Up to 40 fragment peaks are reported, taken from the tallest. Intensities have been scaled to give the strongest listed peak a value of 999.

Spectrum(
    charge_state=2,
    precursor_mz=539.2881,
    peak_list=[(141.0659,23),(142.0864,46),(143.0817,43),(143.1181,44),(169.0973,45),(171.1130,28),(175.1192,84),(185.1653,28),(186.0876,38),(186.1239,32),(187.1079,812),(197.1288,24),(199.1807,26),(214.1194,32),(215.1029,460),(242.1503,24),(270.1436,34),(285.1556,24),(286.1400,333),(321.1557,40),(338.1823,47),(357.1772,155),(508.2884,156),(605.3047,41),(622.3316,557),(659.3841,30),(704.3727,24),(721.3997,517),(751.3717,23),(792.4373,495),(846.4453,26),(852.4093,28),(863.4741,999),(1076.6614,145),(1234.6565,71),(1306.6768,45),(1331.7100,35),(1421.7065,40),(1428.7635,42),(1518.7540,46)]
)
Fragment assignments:
863.4741	y8
187.1079	a2
622.3316	y5
721.3997	y6
792.4373	y7
215.1029	b2
286.1400	b3
508.2884	y4
357.1772	b4
175.1192	y1
338.1823	y2
143.1181	internal VA-CO
143.0817	internal AA
605.3047	y5-NH3
321.1557	y2-NH3
186.1239	internal VN-CO
214.1194	internal VN
171.1130	internal VA
846.4453	y8-NH3
704.3727	y6-NH3
242.1503	internal VAA
285.1556	internal AVN
Match: DVAAVNGLYR
Match probability: 99%
Modified residues: none
Error: +0.2 ppm
Bonds covered: 7 of 9
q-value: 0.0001
Organism: Mus musculus
Neutral mass: 1076.562 Da

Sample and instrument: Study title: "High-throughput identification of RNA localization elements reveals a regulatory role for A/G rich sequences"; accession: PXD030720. The sample was sourced from Mus musculus. The sample: material: RNA pull-down eluate from differentiated neuronal cell lysate; extract: desthiobiotinylated RNA affinity purification. Cleavage enzyme: trypsin. Instrument used: Q Exactive HF. Multiply charged fragments may be listed at their singly charged m/z, since the data were charge-deconvoluted.